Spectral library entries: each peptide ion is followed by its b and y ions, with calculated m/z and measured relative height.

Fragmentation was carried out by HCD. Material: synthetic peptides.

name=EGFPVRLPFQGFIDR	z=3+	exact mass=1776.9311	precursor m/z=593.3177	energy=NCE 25
m/z (Th) | Relative intensity | Ion
---: | ---: | ---:
175.119 | 22 | y1
187.071 | 72 | b2
275.653 | 6 | y4++
290.146 | 18 | y2
304.164 | 4 | y5++
334.140 | 59 | b3
368.193 | 21 | y6++
403.230 | 36 | y3
448.753 | 7 | b8++
490.253 | 36 | y8++
546.795 | 5 | y9++
550.298 | 34 | y4
586.317 | 7 | b10++
607.320 | 240 | y5
624.846 | 100 | y10++
674.380 | 94 | y11++
722.907 | 1000 | y12++
735.378 | 94 | y6
796.441 | 39 | y13++
824.952 | 32 | y14++
882.447 | 17 | y7
979.500 | 19 | y8
1043.567 | 7 | b9

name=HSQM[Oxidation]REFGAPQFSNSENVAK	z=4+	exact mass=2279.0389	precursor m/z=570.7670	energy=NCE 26
m/z (Th) | Relative intensity | Ion
---: | ---: | ---:
147.113 | 52 | y1
218.150 | 55 | y2
225.098 | 14 | b2
317.218 | 17 | y3
393.172 | 15 | b6++
424.709 | 21 | y8++
429.196 | 20 | b11+++
431.261 | 23 | y4
495.217 | 67 | b8++
498.243 | 53 | y9++
507.230 | 67 | b13+++
530.735 | 1000 | b9++
545.244 | 17 | b14+++
560.304 | 69 | y5
562.273 | 242 | y10++
574.255 | 23 | b15+++
579.261 | 106 | b10++
610.799 | 23 | y11++
643.291 | 1000 | b11++
647.336 | 193 | y6
716.825 | 176 | b12++
760.341 | 50 | b13++
761.379 | 284 | y7
848.411 | 323 | y8
995.479 | 172 | y9

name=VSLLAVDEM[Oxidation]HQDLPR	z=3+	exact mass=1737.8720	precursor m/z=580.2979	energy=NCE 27
m/z (Th) | Relative intensity | Ion
---: | ---: | ---:
175.119 | 7 | y1
187.108 | 140 | b2
272.172 | 91 | y2
300.192 | 107 | b3
383.204 | 9 | y6++
385.256 | 126 | y3
413.276 | 31 | b4
456.721 | 26 | y7++
484.313 | 31 | b5
500.283 | 48 | y4
521.243 | 47 | y8++
578.756 | 225 | y9++
628.290 | 400 | y10++
663.809 | 1000 | y11++
720.351 | 614 | y12++
765.400 | 71 | y6
776.893 | 463 | y13++
820.409 | 351 | y14++
912.436 | 15 | y7
1041.478 | 14 | y8
1156.505 | 64 | y9
1255.574 | 11 | y10

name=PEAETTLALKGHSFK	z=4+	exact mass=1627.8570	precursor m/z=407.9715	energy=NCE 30
m/z (Th) | Relative intensity | Ion
---: | ---: | ---:
147.113 | 1000 | y1
227.103 | 541 | b2
294.181 | 180 | y2
296.508 | 126 | y8+++
298.140 | 477 | b3
352.198 | 344 | y6++
381.213 | 403 | y3
408.740 | 774 | y7++
427.182 | 316 | b4
444.259 | 586 | y8++
500.801 | 130 | y9++
518.272 | 155 | y4
528.230 | 99 | b5
575.294 | 708 | y5
703.389 | 605 | y6
816.473 | 158 | y7